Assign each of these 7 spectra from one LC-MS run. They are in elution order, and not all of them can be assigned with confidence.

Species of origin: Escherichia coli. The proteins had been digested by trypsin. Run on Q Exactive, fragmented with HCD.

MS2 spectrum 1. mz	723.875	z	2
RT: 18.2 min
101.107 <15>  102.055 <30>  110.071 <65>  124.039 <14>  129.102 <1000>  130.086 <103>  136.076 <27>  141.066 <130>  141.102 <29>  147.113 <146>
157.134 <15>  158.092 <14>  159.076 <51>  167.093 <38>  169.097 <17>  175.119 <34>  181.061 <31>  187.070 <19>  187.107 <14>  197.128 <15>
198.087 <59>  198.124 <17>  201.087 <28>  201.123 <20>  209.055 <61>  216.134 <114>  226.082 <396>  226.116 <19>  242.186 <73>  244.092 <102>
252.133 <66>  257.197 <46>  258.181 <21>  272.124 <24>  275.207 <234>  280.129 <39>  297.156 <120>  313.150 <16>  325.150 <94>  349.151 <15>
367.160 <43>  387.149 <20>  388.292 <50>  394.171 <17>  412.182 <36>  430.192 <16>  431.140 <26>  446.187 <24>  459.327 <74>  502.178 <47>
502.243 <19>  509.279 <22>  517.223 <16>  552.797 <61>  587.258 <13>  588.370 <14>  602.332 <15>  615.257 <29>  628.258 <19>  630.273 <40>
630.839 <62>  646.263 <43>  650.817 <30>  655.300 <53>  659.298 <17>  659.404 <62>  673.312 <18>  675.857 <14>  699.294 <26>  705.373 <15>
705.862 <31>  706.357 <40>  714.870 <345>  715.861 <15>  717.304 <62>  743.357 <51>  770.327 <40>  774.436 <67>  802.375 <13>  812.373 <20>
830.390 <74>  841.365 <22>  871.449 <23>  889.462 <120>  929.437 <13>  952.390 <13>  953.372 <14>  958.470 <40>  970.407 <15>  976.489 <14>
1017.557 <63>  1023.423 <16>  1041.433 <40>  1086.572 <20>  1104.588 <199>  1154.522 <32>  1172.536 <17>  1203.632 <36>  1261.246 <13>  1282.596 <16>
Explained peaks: 129.10 is y_1-H2O; 226.08 is b_2-H2O; 714.87 is p-H2O++; 275.21 is y_2; 1104.59 is y_10; 147.11 is y_1; 889.46 is y_8; 216.13 is int SK; 130.09 is y_1-NH3; 244.09 is b_2; 325.15 is b_3-H2O; 459.33 is y_4; 242.19 is int LK; 774.44 is y_7; 1017.56 is y_9; 659.40 is y_6; 630.84 is y_12++; 552.80 is y_10++; 655.30 is b_6-H2O; 159.08 is a_1; 388.29 is y_3; 257.20 is y_2-H2O; 770.33 is b_7-H2O; 1041.43 is b_10-H2O; 412.18 is b_4-H2O; 1154.52 is b_11-H2O; 650.82 is b_12++; 102.06 is Imm-E; 201.09 is int AE; 431.14 is int DDAE; 272.12 is int AEA; 446.19 is int SKDD; 871.45 is y_8-H2O; 841.37 is b_8-H2O; 509.28 is y_9++; 258.18 is y_2-NH3; 1086.57 is y_10-H2O; 387.15 is int DAEA; 187.07 is b_1; 673.31 is b_6; 169.10 is int VS-H2O; 1172.54 is b_11; 198.12 is int SK-H2O; 430.19 is b_4; 602.33 is y_11++; 101.11 is Imm-K; 970.41 is b_9-H2O; 588.37 is y_5; 187.11 is int VS
Candidate: (cam)-EGVSKDDAEALKK
P(correct): 60%
Alternatives: E(cam)GVSKDDAEALKK (prob. 30%)
The site of the modification is ambiguous.
Precursor neutral mass: 1445.735 Da

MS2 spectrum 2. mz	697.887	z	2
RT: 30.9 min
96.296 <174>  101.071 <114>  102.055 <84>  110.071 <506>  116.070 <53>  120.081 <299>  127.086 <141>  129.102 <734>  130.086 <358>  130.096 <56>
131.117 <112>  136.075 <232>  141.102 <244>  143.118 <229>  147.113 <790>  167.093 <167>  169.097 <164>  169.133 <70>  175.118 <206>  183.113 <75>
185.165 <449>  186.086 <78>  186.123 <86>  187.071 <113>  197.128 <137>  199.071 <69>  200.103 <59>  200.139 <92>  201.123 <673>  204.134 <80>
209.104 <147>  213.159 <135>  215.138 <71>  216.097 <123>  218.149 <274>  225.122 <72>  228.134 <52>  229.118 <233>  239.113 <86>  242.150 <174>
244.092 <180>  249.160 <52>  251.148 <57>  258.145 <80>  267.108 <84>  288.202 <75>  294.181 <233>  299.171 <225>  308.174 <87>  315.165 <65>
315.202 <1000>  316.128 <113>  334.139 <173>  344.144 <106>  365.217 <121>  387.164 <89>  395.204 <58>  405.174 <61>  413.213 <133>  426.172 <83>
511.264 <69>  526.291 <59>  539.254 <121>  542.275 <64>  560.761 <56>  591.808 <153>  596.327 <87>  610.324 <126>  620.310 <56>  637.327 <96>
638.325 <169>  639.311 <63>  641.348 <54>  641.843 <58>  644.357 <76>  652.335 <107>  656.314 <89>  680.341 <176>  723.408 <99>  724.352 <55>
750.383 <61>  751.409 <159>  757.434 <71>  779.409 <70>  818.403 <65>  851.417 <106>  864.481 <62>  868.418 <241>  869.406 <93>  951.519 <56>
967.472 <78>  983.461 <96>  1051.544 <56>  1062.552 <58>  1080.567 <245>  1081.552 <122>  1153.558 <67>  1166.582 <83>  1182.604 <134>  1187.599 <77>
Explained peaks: 315.20 is y_3; 147.11 is y_1; 129.10 is y_1-H2O; 201.12 is y_2-NH3; 110.07 is Imm-H; 185.17 is a_2; 130.09 is y_1-NH3; 218.15 is y_2; 1080.57 is b_10; 638.33 is b_6; 751.41 is b_7; 591.81 is y_11++; 213.16 is b_2; 1182.60 is y_11; 610.32 is a_6; 723.41 is a_7; 200.14 is y_2-H2O; 426.17 is int GSSH(cam); 644.36 is y_6; 757.43 is y_7; 511.26 is y_9-NH3++; 864.48 is b_8; 1062.55 is b_10-H2O; 641.84 is y_12++ M+1; 395.20 is int SH(cam)L; 620.31 is b_6-H2O; 951.52 is y_8; 641.35 is y_12++
Candidate: LVGSSH(cam)LLTDPAK
P(correct): 90%
Alternatives: none found
Formula: C61H103N17O20; Cleavages seen: 9 of 12; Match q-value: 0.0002; Precursor neutral mass: 1393.759 Da; Residues whose order the peaks leave open: G3-S5, T9-D10

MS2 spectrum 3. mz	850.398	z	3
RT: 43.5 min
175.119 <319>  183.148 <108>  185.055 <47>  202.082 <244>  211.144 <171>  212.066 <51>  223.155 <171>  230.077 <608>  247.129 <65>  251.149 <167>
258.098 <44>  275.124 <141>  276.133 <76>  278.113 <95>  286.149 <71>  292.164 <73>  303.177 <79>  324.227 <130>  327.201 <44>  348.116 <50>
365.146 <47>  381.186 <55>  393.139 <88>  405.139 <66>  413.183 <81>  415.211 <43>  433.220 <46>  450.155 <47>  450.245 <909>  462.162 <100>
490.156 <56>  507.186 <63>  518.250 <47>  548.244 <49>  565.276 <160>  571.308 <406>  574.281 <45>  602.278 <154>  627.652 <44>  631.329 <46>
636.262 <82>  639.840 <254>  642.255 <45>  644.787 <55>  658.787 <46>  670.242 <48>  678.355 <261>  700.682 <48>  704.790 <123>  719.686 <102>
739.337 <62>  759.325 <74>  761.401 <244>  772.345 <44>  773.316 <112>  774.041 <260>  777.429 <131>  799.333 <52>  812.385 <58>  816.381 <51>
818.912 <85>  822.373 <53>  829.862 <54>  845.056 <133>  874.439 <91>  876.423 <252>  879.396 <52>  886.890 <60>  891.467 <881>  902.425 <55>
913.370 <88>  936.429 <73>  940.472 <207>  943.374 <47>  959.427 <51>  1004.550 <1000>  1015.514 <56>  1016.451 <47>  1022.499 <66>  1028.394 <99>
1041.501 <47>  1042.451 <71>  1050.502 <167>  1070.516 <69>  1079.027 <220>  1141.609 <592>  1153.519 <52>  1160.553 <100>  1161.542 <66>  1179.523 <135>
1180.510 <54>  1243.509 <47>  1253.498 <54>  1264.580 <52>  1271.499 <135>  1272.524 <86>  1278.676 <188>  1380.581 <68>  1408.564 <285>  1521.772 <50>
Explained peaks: 1004.55 is y_8; 450.25 is y_3; 891.47 is y_7; 230.08 is b_2; 1141.61 is y_9; 571.31 is y_9++; 175.12 is y_1; 1408.56 is b_13; 678.36 is y_5; 774.04 is y_20+++; 639.84 is y_10++; 876.42 is y_15++; 202.08 is a_2; 761.40 is y_13++; 1079.03 is y_19++; 940.47 is y_16++; 1278.68 is y_10; 223.16 is int HL-CO; 251.15 is int HL; 1050.50 is y_18++; 565.28 is y_4; 275.12 is int HH; 1179.52 is b_21-NH3++; 1271.50 is b_12; 777.43 is y_6; 704.79 is b_13++; 773.32 is b_14++; 719.69 is y_19+++; 1160.55 is y_20++; 1028.39 is b_9; 278.11 is int YGG; 874.44 is y_7-NH3; 393.14 is b_3; 913.37 is b_8; 818.91 is y_14++; 636.26 is b_12++; 303.18 is y_2; 276.13 is int FQ; 936.43 is b_17++; 292.16 is int YK; 286.15 is y_2-NH3; 1070.52 is y_19-NH3++; 1380.58 is a_13; 247.13 is int HH-CO; 507.19 is b_5; 886.89 is b_16++; 812.39 is y_21+++; 381.19 is int SGVH; 1253.50 is b_12-H2O; 829.86 is b_15++; 212.07 is b_2-H2O; 1521.77 is y_13; 548.24 is y_4-NH3; 670.24 is b_6; 450.16 is b_4; 365.15 is a_3; 1041.50 is y_18-H2O++; 433.22 is y_3-NH3; 631.33 is y_10-NH3++; 642.26 is a_6; 327.20 is int LNV
Candidate: (cam)-GDYGGYKDDSGVHHLNVLDFQR
P(correct): 65%
Alternatives: GD(cam)YGGYKDDSGVHHLNVLDFQR (prob. 5%); something else (prob. 30%)
The site of the modification is ambiguous.
Precursor neutral mass: 2548.172 Da

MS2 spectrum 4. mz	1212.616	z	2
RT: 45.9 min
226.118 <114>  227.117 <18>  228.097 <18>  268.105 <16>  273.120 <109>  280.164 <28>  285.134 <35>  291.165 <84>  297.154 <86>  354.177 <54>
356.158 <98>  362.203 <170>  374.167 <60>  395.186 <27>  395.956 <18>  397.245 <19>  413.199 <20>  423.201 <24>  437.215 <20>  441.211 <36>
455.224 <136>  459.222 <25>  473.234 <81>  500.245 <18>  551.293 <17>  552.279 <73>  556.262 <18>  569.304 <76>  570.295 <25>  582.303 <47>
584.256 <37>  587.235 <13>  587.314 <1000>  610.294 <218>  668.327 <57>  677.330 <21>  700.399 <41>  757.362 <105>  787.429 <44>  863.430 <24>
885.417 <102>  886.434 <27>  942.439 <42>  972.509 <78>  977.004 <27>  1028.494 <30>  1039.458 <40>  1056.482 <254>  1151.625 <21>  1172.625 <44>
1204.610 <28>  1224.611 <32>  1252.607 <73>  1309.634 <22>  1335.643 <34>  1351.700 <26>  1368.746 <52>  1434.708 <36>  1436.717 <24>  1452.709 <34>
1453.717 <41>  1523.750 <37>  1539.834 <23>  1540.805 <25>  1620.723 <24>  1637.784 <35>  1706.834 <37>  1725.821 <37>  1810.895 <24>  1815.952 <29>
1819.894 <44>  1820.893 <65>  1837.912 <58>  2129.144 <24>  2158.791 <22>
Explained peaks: 587.31 is y_6; 1056.48 is b_9; 610.29 is b_5; 362.20 is y_4; 455.22 is b_4-H2O; 226.12 is int PQ; 273.12 is b_2; 757.36 is b_6; 885.42 is b_7; 356.16 is b_3-H2O; 297.15 is int PQA; 291.17 is y_3; 473.23 is b_4; 972.51 is y_10; 569.30 is y_6-H2O; 1252.61 is b_11; 1820.89 is b_17-NH3; 374.17 is b_3; 1837.91 is b_17; 668.33 is b_12-H2O++; 354.18 is int PQAG; 1368.75 is y_14; 1819.89 is b_17-H2O; 787.43 is y_8; 1172.63 is y_12; 942.44 is b_8; 700.40 is y_7; 1453.72 is b_13 M+1; 1039.46 is b_9-NH3; 1706.83 is b_16-H2O; 1523.75 is b_14; 441.21 is int PQAGS; 1434.71 is b_13-H2O; 285.13 is int HF; 1335.64 is b_12-H2O; 1452.71 is b_13; 1224.61 is a_11; 1028.49 is a_9; 677.33 is b_12++; 397.25 is int PVTV
Candidate: (cam)-SQTVHFQGNPVTVANSIPQAGSK
P(correct): 65%
Alternatives: something else (prob. 35%)
Precursor neutral mass: 2423.217 Da

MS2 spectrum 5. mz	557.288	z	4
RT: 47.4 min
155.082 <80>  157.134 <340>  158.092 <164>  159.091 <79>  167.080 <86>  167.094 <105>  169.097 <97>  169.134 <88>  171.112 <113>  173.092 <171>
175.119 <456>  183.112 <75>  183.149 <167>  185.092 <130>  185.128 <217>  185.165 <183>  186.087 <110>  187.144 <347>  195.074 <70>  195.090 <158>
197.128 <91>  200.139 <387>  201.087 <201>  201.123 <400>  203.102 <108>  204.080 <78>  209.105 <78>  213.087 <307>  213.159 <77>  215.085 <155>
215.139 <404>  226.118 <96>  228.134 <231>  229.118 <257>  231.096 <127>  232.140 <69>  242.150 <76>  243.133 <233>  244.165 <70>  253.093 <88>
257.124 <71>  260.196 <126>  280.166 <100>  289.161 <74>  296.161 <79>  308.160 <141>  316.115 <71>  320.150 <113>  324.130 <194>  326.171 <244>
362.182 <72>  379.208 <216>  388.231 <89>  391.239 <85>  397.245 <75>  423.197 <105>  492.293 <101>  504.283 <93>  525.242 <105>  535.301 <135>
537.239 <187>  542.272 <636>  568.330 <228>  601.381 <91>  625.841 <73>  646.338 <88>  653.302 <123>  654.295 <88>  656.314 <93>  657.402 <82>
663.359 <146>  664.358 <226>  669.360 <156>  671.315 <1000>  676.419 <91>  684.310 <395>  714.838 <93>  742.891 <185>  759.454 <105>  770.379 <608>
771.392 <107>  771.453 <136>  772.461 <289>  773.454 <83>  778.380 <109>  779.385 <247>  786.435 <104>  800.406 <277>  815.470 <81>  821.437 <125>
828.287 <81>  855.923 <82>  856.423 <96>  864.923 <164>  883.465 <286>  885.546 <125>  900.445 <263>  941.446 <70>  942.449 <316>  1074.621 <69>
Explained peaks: 175.12 is y_1; 215.14 is a_2; 800.41 is y_13++; 900.45 is y_15++; 243.13 is b_2; 568.33 is y_9++; 742.89 is y_12++; 864.92 is y_14++; 158.09 is y_1-NH3; 669.36 is y_11++; 492.29 is y_4; 856.42 is y_14-NH3++; 504.28 is y_8++; 676.42 is y_6; 855.92 is y_14-H2O++; 296.16 is b_3-H2O; 625.84 is y_10++; 941.45 is b_16++; 232.14 is y_2
Candidate: IEALAEDFSDKH(cam)HALFLGR
P(correct): 35%
Alternatives: IEALAEDFSDKHH(cam)ALFLGR (prob. 35%); something else (prob. 30%)
The site of the modification is ambiguous.
Precursor neutral mass: 2225.123 Da

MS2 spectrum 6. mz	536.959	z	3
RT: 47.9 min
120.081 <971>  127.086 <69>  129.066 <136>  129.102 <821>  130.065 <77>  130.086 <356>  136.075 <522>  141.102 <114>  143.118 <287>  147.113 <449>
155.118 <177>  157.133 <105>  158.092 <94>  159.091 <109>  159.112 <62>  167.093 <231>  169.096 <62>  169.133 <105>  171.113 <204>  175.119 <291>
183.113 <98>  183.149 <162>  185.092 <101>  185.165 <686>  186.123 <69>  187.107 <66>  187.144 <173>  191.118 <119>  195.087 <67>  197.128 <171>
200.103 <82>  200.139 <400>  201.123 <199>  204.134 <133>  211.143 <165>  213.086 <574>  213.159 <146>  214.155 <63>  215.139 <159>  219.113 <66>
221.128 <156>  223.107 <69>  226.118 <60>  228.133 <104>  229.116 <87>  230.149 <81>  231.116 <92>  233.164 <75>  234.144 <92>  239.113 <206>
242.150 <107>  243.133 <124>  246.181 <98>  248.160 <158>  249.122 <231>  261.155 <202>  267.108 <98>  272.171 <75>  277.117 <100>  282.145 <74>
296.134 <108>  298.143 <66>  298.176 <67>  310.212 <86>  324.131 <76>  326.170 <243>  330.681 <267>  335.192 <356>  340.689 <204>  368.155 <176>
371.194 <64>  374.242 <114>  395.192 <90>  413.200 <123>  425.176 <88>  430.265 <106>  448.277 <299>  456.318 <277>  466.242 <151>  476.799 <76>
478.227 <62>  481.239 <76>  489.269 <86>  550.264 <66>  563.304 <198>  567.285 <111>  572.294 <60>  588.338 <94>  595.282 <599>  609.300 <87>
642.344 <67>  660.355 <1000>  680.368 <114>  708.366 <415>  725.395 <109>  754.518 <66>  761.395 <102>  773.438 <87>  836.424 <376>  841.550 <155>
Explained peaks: 660.36 is y_6; 129.10 is y_1-H2O; 595.28 is b_5; 147.11 is y_1; 708.37 is b_6; 200.14 is a_2; 836.42 is b_7; 130.09 is y_1-NH3; 335.19 is y_3; 448.28 is y_4; 330.68 is y_6++; 326.17 is int IPD; 563.30 is y_5; 368.16 is int THE; 248.16 is y_2; 466.24 is b_4; 413.20 is int PDIS; 680.37 is a_6; 567.29 is a_5; 430.27 is y_4-H2O; 228.13 is b_2; 773.44 is y_7; 230.15 is y_2-H2O; 481.24 is int ITHE; 642.34 is y_6-H2O; 298.14 is b_5++; 371.19 is int EIQ; 572.29 is b_10-H2O++
Candidate: (cam)-GITHEIQIPDISTK
P(correct): 55%
Alternatives: GITH(cam)EIQIPDISTK (prob. 15%); something else (prob. 30%)
The site of the modification is ambiguous.
Precursor neutral mass: 1607.855 Da

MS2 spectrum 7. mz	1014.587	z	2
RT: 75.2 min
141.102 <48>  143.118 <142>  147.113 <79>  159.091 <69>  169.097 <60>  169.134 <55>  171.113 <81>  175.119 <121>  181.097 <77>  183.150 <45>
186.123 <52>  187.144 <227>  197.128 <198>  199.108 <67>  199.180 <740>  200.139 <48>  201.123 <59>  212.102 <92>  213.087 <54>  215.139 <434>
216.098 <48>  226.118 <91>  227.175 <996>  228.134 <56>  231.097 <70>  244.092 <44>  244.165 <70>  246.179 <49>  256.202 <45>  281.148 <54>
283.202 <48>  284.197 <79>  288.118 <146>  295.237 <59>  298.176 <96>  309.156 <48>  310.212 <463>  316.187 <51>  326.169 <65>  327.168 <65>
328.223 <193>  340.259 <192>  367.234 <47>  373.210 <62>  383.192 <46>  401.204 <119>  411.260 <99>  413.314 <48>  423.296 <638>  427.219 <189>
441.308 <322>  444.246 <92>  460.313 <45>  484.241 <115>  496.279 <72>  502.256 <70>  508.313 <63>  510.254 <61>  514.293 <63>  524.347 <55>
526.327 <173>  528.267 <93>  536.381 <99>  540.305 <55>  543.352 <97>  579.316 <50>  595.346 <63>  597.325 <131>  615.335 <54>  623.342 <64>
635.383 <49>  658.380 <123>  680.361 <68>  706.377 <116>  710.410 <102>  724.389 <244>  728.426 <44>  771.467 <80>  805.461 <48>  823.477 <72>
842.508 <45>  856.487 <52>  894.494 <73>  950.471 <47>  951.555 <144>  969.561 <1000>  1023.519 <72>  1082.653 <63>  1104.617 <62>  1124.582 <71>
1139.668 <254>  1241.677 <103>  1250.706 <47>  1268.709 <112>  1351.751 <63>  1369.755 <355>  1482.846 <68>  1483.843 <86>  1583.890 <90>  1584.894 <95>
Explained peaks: nothing assigned
Candidate: not identified
Precursor neutral mass: 2027.159 Da